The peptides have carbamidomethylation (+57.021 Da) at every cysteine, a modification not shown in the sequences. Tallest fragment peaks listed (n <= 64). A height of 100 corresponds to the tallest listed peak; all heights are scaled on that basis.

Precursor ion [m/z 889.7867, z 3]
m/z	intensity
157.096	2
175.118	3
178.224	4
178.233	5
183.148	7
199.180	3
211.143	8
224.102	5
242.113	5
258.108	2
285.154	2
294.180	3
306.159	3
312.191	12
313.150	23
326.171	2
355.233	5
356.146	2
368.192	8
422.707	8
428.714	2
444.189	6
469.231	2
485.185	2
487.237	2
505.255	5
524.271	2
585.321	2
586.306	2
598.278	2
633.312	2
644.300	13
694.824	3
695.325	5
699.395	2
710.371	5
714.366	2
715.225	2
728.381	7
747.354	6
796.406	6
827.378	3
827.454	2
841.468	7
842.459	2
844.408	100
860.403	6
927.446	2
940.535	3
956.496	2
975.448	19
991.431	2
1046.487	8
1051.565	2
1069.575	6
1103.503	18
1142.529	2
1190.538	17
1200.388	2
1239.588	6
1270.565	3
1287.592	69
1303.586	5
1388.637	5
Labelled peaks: y1 (175.118), internal-PL-28 (183.148), a2 (199.180), internal-PL (211.143), internal-PSG-18 (224.102), internal-PSG (242.113), internal-QE (258.108), internal-PLT-18 (294.180), y2 (306.159), internal-PLT (312.191), internal-PSGA (313.150), internal-VEP (326.171), b3 (355.233), y7(2+) (422.707), internal-PSGAM (444.189), internal-ETE[+14.0157]L (487.237), y4 (505.255), b5 (585.321), y5 (633.312), y12(2+) (644.300), y13(2+) (694.824), b6-18 (710.371), b6 (728.381), y6 (747.354), y7-17 (827.378), b7 (841.468), y7 (844.408), b8 (940.535), y8 (975.448), y9 (1046.487), b9-18 (1051.565), b9 (1069.575), y10 (1103.503), y11 (1190.538), y12-17 (1270.565), y12 (1287.592), y13 (1388.637)
Interpretation: LLQETE[+14.0157]LVEPLTPSGAMPNQAQMR
Estimated confidence: medium
Alternative assignments: LLQE[+14.0157]TELVEPLTPSGAMPNQAQMR, very low
Same sequence; the site is what is uncertain.
Measured neutral mass: 2666.338 Da

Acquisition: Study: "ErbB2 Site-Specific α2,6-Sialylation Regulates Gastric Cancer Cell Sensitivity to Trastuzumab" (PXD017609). The analysed material came from Homo sapiens. Proteolysis: trypsin. The instrument in this experiment was Orbitrap Fusion; ions were fragmented by HCD.